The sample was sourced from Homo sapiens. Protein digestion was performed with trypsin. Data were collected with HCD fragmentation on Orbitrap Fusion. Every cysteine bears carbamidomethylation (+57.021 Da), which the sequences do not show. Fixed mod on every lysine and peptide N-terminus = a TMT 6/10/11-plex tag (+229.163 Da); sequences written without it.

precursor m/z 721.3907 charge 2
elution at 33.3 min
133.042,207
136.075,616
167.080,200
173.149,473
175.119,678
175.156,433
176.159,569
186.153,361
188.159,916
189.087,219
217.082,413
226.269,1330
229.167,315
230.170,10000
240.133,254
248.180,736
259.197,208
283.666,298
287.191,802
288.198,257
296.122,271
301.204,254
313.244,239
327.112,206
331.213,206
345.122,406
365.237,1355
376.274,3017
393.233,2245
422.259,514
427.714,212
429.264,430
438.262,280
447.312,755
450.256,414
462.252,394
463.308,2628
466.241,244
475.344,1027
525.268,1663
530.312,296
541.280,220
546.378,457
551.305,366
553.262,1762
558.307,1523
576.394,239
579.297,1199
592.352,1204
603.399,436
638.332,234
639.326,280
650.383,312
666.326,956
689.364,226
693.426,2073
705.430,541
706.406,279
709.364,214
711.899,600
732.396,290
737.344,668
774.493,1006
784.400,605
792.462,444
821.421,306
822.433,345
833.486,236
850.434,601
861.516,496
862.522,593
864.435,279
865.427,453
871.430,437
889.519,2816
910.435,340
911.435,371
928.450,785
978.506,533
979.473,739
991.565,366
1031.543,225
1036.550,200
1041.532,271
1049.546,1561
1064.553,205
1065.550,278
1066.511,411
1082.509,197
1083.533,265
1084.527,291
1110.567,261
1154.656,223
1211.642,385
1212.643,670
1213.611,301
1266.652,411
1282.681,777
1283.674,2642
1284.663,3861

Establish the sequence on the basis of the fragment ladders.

For precursor m/z 721.3907 and charge 2+: neutral mass 1440.767 Da.

y ladder, read from the C-terminal end, beginning with water plus a proton (19.018):
y1 376.274: +357.256 = K(+229.16)
y2 463.308: +87.034 = S
y3 592.352: +129.044 = E
y4 705.430: +113.078 = L/I
y5 792.462: +87.032 = S
y6 889.519: +97.057 = P
y7 1049.546: +160.027 = C(+57.02)
Delta mass, final y ion to intact peptide (MH+): 392.23 = Y with the terminal +229.16

b ladder as read from the N-terminus, with a proton (1.007) as the base:
b1 393.233: +392.226 = Y with the terminal +229.16
b2 553.262: +160.029 = C(+57.02)
b4 737.344: +184.082 = possibly P + S
b5 850.434: +113.090 = L/I
b6 979.473: +129.039 = E
b7 1066.511: +87.038 = S
Taking water and the last b ion from MH+ leaves 357.25 = K(+229.16)

Match: YCPSIESK, calculated mass 1440.769 Da. The steps do not tell L from I, so the letters chosen there are not shown by the ladders.

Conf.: 99%
Ions assigned: 376.274 [y1] | 463.308 [y2] | 592.352 [y3] | 705.430 [y4] | 792.462 [y5] | 889.519 [y6] | 1049.546 [y7] | 525.268 [y7++] | 393.233 [b1] | 553.262 [b2] | 737.344 [b4] | 850.434 [b5] | 979.473 [b6] | 1066.511 [b7] | 1031.543 [y7-H2O] | 365.237 [a1] | 822.433 [a5] | 327.112 [internal CPS-H2O] | 345.122 [internal CPS] | 133.042 [immonium C(cam)] | 136.075 [immonium Y] | 230.170 [cleaved tag]